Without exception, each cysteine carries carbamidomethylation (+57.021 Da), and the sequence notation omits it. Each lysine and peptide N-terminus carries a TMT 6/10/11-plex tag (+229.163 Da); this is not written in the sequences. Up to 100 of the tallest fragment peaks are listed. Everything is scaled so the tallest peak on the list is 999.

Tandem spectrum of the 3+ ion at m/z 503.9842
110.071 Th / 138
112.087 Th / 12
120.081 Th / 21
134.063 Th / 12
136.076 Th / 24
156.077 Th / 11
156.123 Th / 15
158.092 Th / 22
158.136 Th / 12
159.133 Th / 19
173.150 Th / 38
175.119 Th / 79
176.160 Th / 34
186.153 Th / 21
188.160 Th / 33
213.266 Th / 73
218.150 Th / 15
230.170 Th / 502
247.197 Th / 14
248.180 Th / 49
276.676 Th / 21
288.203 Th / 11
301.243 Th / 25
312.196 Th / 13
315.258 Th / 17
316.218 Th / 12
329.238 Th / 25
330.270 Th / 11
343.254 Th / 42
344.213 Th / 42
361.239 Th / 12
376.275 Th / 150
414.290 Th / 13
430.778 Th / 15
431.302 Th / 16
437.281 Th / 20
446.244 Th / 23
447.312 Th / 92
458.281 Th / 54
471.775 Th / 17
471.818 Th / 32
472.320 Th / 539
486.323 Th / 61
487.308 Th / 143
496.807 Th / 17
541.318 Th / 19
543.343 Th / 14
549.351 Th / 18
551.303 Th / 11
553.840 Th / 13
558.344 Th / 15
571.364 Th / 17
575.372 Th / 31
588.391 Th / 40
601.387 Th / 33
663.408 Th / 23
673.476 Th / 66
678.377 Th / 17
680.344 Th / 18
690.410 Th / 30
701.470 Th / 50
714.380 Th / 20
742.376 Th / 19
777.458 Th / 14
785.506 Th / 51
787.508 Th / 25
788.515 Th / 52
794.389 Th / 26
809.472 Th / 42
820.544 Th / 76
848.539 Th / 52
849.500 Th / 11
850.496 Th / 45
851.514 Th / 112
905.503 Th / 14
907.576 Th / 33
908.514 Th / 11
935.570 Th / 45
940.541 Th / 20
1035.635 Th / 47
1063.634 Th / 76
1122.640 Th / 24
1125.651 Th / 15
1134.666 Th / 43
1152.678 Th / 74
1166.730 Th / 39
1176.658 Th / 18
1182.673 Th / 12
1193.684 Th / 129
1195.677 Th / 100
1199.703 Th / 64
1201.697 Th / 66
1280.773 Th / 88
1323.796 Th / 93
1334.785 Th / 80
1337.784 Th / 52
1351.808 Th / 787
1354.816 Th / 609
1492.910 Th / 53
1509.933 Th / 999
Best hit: NKFSQAK
ID confidence: 90%
Mods: only the fixed ones
Formula: C60[13C]12H119N14[15N]3O17
Explained intensity: 34%
From protein: PSME3-interacting protein (PSME3IP1, Q9GZU8)
Protein positions: 145-151
Taxon: Homo sapiens
Observed mass: 1508.931 Da
Peak assignments: 376.275 y1 +K, 447.312 y2 +A, 575.372 y3 +Q, 809.472 y5 +FS, 1166.730 y6 +K, 344.213 b1 +N, 701.470 b2 +K, 848.539 b3 +F, 935.570 b4 +S, 1063.634 b5 +Q, 1134.666 b6 +A, 558.344 y3-NH3, 316.218 a1, 673.476 a2, 820.544 a3, 907.576 a4, 1035.635 a5, 1509.933 p, 120.081 immonium F, 230.170 intact tag

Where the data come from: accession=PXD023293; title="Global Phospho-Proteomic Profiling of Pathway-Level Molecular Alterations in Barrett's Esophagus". The sample derives from Homo sapiens. Experimental condition: material: esophageal biopsy; multiplexed: Barrett's esophagus, paired adjacent normal and non-Barrett's control biopsies. Peptides were generated by digestion with trypsin. Instrument for these spectra: Q Exactive HF-X. Fragment m/z values are singly charged equivalents where a charge could be assigned, and as recorded otherwise.